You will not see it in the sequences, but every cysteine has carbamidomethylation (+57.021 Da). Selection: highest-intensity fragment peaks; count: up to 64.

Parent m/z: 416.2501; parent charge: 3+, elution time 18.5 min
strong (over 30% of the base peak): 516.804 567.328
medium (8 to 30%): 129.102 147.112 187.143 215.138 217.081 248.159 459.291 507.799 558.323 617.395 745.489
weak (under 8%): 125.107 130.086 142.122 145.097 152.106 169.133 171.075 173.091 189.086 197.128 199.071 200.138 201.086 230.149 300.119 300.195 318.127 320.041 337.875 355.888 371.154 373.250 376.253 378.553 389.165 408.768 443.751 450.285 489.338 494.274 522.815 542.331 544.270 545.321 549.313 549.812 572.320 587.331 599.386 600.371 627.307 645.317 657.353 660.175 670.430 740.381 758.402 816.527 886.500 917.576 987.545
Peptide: LTDTAKQIKTK
Confidence: 0.99
Modified residues: none; Monoisotopic mass: 1245.7293 Da; Explained intensity: 84%; Bond coverage: 10 of 10; Protein: Tryptophan--tRNA ligase, cytoplasmic (WARS1, P23381); Position in protein: 361-371; Residues the ladder does not order: none
What each peak is: 129.102 (y1-H2O), 130.086 (y1-NH3), 145.097 (internal TA-CO), 147.112 (y1), 173.091 (internal TA), 187.143 (a2), 189.086 (internal TD-CO), 197.128 (b2-H2O), 199.071 (internal TD-H2O), 200.138 (internal AK), 215.138 (b2), 217.081 (internal TD), 230.149 (y2-H2O), 248.159 (y2), 300.119 (internal TDT-H2O), 300.195 (y5-H2O^2), 318.127 (internal TDT), 373.250 (y6^2), 376.253 (y3), 378.553 (y10^3), 389.165 (internal TDTA), 408.768 (y7^2), 450.285 (y8-H2O^2), 459.291 (y8^2), 489.338 (y4), 507.799 (y9-H2O^2), 516.804 (y9^2), 558.323 (y10-H2O^2), 567.328 (y10^2), 599.386 (y5-H2O), 600.371 (y5-NH3), 617.395 (y5), 745.489 (y6), 758.402 (b7), 816.527 (y7), 917.576 (y8)

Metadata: Species of origin: Homo sapiens. Ion dissociation was performed by HCD.